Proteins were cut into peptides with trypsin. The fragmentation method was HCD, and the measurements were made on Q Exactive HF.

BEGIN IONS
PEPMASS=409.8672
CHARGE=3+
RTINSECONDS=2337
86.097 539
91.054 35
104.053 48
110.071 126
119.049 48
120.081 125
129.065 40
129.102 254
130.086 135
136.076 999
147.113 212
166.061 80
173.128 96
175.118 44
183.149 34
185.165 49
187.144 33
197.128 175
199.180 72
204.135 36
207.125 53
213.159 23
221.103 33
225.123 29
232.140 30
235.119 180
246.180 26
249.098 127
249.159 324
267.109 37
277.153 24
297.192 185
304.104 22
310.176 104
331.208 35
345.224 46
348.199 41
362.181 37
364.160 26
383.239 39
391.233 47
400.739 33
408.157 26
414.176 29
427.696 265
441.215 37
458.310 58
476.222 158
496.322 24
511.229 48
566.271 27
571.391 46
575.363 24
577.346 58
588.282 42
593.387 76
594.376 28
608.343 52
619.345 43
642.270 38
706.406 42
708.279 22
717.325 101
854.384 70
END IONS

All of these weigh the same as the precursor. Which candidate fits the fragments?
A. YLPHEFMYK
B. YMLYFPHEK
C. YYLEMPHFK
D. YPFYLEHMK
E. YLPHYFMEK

Candidate A. Matched b and y fragment ions: 9 for A, 1 for B, 1 for C, 1 for D and 6 for E.

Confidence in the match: high
Peak labels: L/I immonium = 86.097, M immonium = 104.053, H immonium = 110.071, F immonium = 120.081, y1-18 = 129.102, y1-17 = 130.086, Y immonium = 136.076, y1 = 147.113, int. PH-28 = 207.125, int. PH = 235.119, int. HE-18 = 249.098, a2 = 249.159, int. HE = 267.109, b2 = 277.153, y2 = 310.176, int. PHE = 364.160, int. EFM = 408.157, int. HEF = 414.176, y6^2 = 427.696, y3 = 441.215, y7^2 = 476.222, int. PHEF = 511.229, y4 = 588.282, int. PHEFM = 642.270, y5 = 717.325, y6 = 854.384